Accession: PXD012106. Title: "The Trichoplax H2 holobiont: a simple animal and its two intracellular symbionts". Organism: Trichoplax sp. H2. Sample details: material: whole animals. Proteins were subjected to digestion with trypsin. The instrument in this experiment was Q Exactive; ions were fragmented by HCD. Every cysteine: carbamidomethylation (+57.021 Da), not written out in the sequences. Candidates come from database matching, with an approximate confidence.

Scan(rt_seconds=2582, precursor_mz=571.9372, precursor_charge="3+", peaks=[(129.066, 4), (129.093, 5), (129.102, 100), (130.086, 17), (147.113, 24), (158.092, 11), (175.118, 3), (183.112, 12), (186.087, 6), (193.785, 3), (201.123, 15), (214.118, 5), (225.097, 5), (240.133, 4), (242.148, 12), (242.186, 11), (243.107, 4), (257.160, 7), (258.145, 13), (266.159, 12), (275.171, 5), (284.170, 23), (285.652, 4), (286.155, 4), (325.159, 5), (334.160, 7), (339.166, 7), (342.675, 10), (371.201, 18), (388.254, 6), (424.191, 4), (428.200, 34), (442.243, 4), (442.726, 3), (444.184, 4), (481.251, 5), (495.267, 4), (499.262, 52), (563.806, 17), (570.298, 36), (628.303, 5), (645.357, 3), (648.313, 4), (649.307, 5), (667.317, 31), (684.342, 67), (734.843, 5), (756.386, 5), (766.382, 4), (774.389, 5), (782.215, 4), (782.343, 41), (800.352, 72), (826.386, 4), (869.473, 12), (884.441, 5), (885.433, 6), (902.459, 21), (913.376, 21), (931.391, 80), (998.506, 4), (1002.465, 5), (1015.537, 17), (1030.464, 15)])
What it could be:
- EVQRGDDMVNAGASHK 0.99
Modifications: none
Theoretical neutral mass: 1712.7900 Da
Share of listed intensity explained: 74%
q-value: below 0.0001
Protein match: DUF2452 domain-containing protein (TRIADDRAFT_36122, B3RZE1)
Neutral mass: 1712.790 Da
Residues the ladder does not order: E1-G5, N10-A11
Assigned peaks:
147.11  y1 +K
284.17  y2 +H
371.20  y3 +S
442.24  y4 +A
499.26  y5 +G
684.34  y7 +NA
342.68  y7^2
570.30  b5
285.65  b5^2
800.35  b7 +DD
931.39  b8 +M
1030.46  b9 +V
129.10  y1-H2O
130.09  y1-NH3
266.16  y2-H2O
481.25  y5-H2O
766.38  y8-NH3
339.17  b3-H2O
495.27  b4-H2O
667.32  b6-H2O
334.16  b6-H2O^2
782.34  b7-H2O
913.38  b8-H2O
201.12  a2
1002.47  a9
129.07  internal-AG
158.09  internal-NA-CO
186.09  internal-NA
214.12  internal-VN
225.10  internal-SH
243.11  internal-NAG
444.18  internal-RGDD